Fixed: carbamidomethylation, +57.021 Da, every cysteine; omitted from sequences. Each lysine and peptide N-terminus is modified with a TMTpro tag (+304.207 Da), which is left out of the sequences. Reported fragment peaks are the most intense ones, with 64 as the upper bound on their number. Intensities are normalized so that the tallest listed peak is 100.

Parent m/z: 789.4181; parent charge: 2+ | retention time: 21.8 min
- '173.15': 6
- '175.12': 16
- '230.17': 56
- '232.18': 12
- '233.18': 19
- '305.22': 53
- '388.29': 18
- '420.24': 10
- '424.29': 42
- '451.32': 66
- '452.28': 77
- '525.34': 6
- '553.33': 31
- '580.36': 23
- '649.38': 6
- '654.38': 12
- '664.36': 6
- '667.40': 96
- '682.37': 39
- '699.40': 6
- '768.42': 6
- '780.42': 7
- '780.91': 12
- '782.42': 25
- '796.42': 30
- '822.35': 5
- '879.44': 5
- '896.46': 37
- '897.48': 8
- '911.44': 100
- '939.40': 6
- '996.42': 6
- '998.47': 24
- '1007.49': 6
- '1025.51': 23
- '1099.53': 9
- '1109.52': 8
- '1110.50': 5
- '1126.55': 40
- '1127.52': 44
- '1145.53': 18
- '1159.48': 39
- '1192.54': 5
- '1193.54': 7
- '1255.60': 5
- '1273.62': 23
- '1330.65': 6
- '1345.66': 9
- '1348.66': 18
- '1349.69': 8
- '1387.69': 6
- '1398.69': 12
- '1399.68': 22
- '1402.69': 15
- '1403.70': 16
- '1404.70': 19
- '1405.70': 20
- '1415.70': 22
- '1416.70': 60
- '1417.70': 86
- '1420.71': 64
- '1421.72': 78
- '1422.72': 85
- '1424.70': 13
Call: FTENDSEK (confidence 0.99)
Modifications: only the fixed ones; Chemical formula: C56[13C]14H110N12[15N]4O24; Calculated mass: 1576.8230 Da; Mass error: -0.9 ppm; Share of listed intensity explained: 50%; Bonds covered: 7 of 7; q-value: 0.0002; From protein: Beta-catenin-like protein 1 (CTNNBL1, Q8WYA6); Protein positions: 430-437; Residues the ladder does not order: none
Labelled peaks: 305.22 intact tag, 424.29 a1, 451.32 y1, 452.28 b1, 525.34 a2, 553.33 b2, 580.36 y2, 649.38 y3-H2O, 654.38 a3, 664.36 b3-H2O, 667.40 y3, 682.37 b3, 768.42 a4, 780.42 parent-H2O 2+, 780.91 parent-NH3 2+, 782.42 y4, 796.42 b4, 879.44 y5-NH3, 896.46 y5, 911.44 b5, 998.47 b6, 1007.49 y6-H2O, 1025.51 y6, 1099.53 a7, 1109.52 b7-H2O, 1110.50 b7-NH3, 1126.55 y7, 1127.52 b7

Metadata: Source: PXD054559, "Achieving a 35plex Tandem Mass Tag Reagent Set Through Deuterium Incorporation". Species sampled: Homo sapiens. Recorded for this sample: material: cells. Proteins were cut into peptides with trypsin. Precursor fragmentation: HCD.